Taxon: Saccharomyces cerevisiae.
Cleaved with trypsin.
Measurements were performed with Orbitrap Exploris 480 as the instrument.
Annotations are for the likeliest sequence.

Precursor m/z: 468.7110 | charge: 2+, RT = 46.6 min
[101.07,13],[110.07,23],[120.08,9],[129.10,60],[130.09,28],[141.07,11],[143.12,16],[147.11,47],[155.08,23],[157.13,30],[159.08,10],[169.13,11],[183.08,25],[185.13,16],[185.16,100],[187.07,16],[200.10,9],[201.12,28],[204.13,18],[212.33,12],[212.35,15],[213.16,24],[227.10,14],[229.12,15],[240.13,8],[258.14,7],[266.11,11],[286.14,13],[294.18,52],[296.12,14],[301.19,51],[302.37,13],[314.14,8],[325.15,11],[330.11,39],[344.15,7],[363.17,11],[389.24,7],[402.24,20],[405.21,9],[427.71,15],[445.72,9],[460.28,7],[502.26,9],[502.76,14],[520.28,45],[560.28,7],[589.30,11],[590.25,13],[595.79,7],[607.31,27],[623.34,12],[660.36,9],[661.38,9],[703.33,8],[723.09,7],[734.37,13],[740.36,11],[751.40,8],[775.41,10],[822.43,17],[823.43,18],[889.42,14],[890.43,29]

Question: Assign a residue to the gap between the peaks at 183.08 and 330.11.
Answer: Observed difference: 147.03. Matching residue: methionine (M) with oxidation. Residue mass: 147.04.

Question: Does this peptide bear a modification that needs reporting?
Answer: Yes, report cyclisation to pyroglutamate on the N-terminus and oxidation on M3.

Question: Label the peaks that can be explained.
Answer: 101.07 imm. Q; 120.08 imm. F; 129.10 y1-H2O; 130.09 y1-NH3; 147.11 y1; 155.08 a2; 183.08 b2; 266.11 b3-CH4SO; 294.18 y2; 330.11 b3; 405.21 y3-H2O; 502.26 y4-H2O; 520.28 y4; 589.30 y5-H2O; 607.31 y5

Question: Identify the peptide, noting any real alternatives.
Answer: [-17.0265]-QAM[+15.9949]SPEFK, 99%